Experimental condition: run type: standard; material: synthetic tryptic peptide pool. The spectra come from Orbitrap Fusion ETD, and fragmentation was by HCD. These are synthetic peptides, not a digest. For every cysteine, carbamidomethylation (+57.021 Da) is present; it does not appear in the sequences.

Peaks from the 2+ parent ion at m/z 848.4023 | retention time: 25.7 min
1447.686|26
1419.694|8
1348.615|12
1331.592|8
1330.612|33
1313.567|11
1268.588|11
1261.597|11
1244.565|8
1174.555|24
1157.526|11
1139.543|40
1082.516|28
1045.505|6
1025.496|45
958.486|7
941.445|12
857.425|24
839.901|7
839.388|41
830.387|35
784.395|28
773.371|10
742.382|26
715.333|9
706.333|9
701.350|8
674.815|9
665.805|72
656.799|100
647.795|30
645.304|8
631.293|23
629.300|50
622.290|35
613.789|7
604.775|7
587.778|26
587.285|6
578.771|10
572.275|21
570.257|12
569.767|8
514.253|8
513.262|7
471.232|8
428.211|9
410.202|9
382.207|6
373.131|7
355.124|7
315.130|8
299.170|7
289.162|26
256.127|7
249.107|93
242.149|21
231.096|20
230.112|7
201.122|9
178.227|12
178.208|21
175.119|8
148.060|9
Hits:
1) QGICRLETSESSVTE, fairly high
Modified residues: only the fixed ones | Formula: C67H114N20O29S | Precursor error: +7.0 ppm | Intensity explained: 44% | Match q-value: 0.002 | Measured neutral mass: 1694.790 Da | Stretches of unproven order: Q1-I3, C4-E7
Peak identities: 148.060 -> y1 | 201.122 -> int VT | 231.096 -> y2-H2O | 249.107 -> y2 | 299.170 -> b3 | 471.232 -> b8-NH3++ | 514.253 -> b9-H2O++ | 578.771 -> b10-H2O++ | 587.778 -> b10++ | 622.290 -> b11-H2O++ | 631.293 -> b11++ | 665.805 -> b12-H2O++ | 674.815 -> b12++ | 715.333 -> b13-H2O++ | 839.901 -> p-NH3++ | 857.425 -> b7 | 941.445 -> b8-NH3 | 958.486 -> b8 | 1045.505 -> b9 | 1157.526 -> b10-NH3 | 1174.555 -> b10 | 1244.565 -> b11-NH3 | 1261.597 -> b11 | 1330.612 -> b12-H2O | 1331.592 -> b12-NH3 | 1348.615 -> b12 | 1419.694 -> a13 | 1447.686 -> b13